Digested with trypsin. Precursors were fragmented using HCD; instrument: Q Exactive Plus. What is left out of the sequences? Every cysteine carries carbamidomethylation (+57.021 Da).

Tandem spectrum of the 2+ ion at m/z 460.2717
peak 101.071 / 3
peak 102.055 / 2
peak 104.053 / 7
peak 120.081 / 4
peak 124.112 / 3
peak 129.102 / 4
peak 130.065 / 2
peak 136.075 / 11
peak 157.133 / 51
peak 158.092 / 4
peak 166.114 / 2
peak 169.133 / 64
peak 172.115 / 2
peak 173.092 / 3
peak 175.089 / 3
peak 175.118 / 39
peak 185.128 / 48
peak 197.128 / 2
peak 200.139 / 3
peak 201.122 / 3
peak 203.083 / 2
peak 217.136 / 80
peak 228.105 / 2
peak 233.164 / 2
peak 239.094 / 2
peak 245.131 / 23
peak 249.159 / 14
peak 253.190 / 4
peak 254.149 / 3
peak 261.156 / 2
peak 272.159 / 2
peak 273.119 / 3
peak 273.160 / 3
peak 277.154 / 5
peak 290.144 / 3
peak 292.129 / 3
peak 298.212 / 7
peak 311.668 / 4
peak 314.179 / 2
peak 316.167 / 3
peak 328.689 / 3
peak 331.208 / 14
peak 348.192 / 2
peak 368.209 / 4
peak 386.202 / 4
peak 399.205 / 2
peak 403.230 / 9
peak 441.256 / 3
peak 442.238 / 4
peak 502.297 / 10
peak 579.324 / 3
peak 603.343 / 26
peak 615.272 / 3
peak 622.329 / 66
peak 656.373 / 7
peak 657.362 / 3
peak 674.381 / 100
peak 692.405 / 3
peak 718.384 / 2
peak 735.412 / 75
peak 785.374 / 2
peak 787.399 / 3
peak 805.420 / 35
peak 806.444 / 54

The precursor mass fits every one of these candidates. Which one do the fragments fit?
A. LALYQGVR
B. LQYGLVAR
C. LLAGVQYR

A, sequence LALYQGVR. Matched fragment ions of the b and y series: 9 for A, 3 for B and 5 for C.

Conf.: high, 99%
Peak assignments:
735.41 y6
622.33 y5
806.44 y7
157.13 a2
185.13 b2
175.12 y1
249.16 LY-CO internal
331.21 y3
136.08 Y immonium
298.21 b3
277.15 LY internal
442.24 y4-NH3
368.21 y6(2+)
311.67 y5(2+)
158.09 y1-NH3
292.13 YQ internal
101.07 Q immonium
441.26 y4-H2O
718.38 y6-NH3
348.19 ALY internal
314.18 y3-NH3